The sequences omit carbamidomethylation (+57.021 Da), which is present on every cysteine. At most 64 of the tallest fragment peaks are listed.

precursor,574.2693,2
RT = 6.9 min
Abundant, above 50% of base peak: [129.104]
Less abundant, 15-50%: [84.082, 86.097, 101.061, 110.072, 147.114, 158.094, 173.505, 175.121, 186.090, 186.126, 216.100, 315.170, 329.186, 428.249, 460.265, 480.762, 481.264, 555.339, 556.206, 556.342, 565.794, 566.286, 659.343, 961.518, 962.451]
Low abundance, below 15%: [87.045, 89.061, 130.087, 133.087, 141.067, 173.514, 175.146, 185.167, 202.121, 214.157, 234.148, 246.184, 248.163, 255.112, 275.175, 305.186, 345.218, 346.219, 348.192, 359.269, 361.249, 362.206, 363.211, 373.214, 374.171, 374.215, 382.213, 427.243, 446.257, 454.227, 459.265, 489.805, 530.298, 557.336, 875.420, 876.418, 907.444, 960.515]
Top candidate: NASSEPSEAQK, very strong
Modified residues: none
Chemical formula: C45H74N14O21
Intensity explained: 33%
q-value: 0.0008
Protein match: Mitochondrial outer membrane protein OM45 (OM45, P16547)
Protein's organism: Saccharomyces cerevisiae
Observed mass: 1146.524 Da
Residues the ladder does not order: N1-A2, S4-E5, P6-A9
Peak identities: 84.082 = Imm-K-17; 129.104 = y1-18; 130.087 = y1-17; 147.114 = y1; 158.094 = a2; 186.090 = b2; 255.112 = b3-18; 275.175 = y2; 329.186 = y3-17; 659.343 = y6; 875.420 = y8; 876.418 = y8 iso1; 962.451 = y9

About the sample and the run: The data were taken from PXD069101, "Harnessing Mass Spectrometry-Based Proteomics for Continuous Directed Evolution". Species: Saccharomyces cerevisiae. The sample: method: nano C18 LC, Orbitrap Fusion DDA, label-free. Digested with trypsin. MS/MS fragmentation: HCD.